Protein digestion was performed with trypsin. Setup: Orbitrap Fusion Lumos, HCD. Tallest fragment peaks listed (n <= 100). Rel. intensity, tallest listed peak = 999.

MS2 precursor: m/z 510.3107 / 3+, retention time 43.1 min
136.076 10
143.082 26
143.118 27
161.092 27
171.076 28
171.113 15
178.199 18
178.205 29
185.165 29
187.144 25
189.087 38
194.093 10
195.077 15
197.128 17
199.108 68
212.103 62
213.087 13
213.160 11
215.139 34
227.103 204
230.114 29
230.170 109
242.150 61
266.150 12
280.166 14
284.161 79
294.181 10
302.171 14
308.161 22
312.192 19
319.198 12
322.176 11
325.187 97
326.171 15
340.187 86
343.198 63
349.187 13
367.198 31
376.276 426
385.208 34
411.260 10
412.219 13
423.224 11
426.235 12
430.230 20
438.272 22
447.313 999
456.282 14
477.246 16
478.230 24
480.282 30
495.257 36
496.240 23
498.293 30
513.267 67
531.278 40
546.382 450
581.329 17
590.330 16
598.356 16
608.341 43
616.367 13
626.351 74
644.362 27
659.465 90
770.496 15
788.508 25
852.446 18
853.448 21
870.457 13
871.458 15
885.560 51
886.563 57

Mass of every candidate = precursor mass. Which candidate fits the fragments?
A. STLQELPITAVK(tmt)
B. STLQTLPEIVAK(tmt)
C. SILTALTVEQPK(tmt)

B: STLQTLPEIVAK(tmt).

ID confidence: 99%
Fragment ions:
* 447.313 = y2
* 546.382 = y3
* 376.276 = y1
* 227.103 = internal PE
* 230.170 = intact tag
* 325.187 = internal TLQ-H2O
* 659.465 = y4
* 340.187 = internal LPE
* 284.161 = b3-H2O
* 626.351 = b6-H2O
* 199.108 = internal PE-CO
* 513.267 = b5-H2O
* 343.198 = internal TLQ
* 212.103 = internal QT-H2O
* 242.150 = internal LQ
* 886.563 = y6 M+1
* 885.560 = y6
* 531.278 = b5
* 189.087 = b2
* 215.139 = internal TL
* 230.114 = internal QT
* 185.165 = internal IV-CO
* 171.076 = b2-H2O
* 644.362 = b6
* 161.092 = a2
* 143.118 = internal VA-CO
* 788.508 = y5
* 187.144 = internal TL-CO
* 430.230 = b4
* 312.192 = internal TLP
* 852.446 = b8-H2O
* 197.128 = internal TL-H2O
* 770.496 = y5-H2O
* 171.113 = internal VA
* 302.171 = b3
* 456.282 = internal LQTL
* 412.219 = b4-H2O
* 870.457 = b8
* 616.367 = a6
* 213.160 = internal IV
* 322.176 = internal LPE-H2O
* 294.181 = internal TLP-H2O